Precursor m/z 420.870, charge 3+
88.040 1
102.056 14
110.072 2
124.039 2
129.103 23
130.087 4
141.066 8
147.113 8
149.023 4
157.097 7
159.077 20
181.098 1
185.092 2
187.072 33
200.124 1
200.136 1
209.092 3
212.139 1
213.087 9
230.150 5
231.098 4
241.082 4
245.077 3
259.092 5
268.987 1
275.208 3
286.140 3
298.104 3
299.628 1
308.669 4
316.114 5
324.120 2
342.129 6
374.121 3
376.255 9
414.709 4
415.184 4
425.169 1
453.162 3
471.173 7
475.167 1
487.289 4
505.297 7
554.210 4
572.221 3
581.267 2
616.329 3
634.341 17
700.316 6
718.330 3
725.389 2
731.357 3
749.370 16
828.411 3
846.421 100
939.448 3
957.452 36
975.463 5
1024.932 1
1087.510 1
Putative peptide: VGEEPN(deam)EETKK (very high)
Mods: deamidation on N6
Formula: C52H85N13O23
Calculated mass: 1259.5881 Da
Share of listed intensity explained: 90%
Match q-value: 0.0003
Source protein: Sulfatase-modifying factor enzyme-like domain-containing protein (TPHV1_80003, A0A0B7H1Y9)
Neutral mass: 1259.588 Da
Order not shown by the fragments: none
Labelled peaks: 102.056 immonium E | 129.103 a2+ | 130.087 y1-NH3+ | 147.113 y1+ | 157.097 b2+ | 159.077 internal GE-CO | 185.092 internal PN(deam)-CO | 187.072 internal GE | 212.139 internal TK-H2O | 213.087 internal PN(deam) | 230.150 internal TK | 231.098 internal ET | 241.082 internal EE-H2O | 245.077 internal N(deam)E | 259.092 internal EE | 275.208 y2+ | 286.140 b3+ | 298.104 internal GEE-H2O | 308.669 y5-H2O++ | 316.114 internal GEE | 324.120 internal EPN(deam)-H2O | 342.129 internal EPN(deam) | 374.121 internal N(deam)EE | 376.255 y3+ | 414.709 y7-H2O++ | 415.184 b4+ | 471.173 internal EEPN(deam) | 475.167 internal N(deam)EET | 487.289 y4-H2O+ | 505.297 y4+ | 572.221 internal PN(deam)EET | 581.267 y10++ | 616.329 y5-H2O+ | 634.341 y5+ | 700.316 internal PN(deam)EETK | 731.357 y6-H2O+ | 749.370 y6+ | 828.411 y7-H2O+ | 846.421 y7+ | 957.452 y8-H2O+ | 975.463 y8+

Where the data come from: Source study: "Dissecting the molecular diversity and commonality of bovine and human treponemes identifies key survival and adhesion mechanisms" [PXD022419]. Conditions of this sample: organism: Treponema phagedenis; material: cell pellet. The protein sample was treated with trypsin for digestion. Spectrometer: Q Exactive.